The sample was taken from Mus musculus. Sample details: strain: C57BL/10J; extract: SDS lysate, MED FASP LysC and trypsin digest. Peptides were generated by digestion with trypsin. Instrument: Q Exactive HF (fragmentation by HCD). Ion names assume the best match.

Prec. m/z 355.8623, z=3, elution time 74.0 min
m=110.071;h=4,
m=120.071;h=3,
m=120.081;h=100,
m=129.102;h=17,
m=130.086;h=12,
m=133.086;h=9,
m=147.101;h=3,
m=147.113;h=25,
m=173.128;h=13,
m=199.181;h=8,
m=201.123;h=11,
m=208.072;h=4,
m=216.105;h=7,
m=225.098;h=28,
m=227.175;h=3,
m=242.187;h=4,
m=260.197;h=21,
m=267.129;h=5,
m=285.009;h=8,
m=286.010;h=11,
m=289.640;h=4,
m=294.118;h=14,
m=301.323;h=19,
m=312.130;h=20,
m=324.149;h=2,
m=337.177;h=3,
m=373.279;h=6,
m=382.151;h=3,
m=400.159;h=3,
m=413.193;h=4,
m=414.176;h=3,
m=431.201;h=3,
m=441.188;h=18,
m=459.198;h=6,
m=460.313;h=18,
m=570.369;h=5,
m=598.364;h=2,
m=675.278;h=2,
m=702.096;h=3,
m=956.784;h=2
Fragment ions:
- immonium H, 110.071
- immonium F, 120.081
- y1-H2O, 129.102
- y1-NH3, 130.086
- y1, 147.113
- SL-CO internal, 173.128
- LL-CO internal, 199.181
- SL internal, 201.123
- b2, 225.098
- LL internal, 227.175
- y2-H2O, 242.187
- y2, 260.197
- b3-H2O, 294.118
- b3, 312.130
- y3, 373.279
- a4, 431.201
- b4-H2O, 441.188
- b4, 459.198
- y4, 460.313
What it could be:
1. SHSFFSLLK, probability 0.99
Calculated monoisotopic mass: 1064.5655 Da; Precursor error: -0.4 ppm; Share of listed intensity explained: 76%; Bonds covered: 7 of 8; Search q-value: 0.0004; From protein: APC membrane recruitment protein 2 (Amer2, Q8CCJ4); Residues: 152-160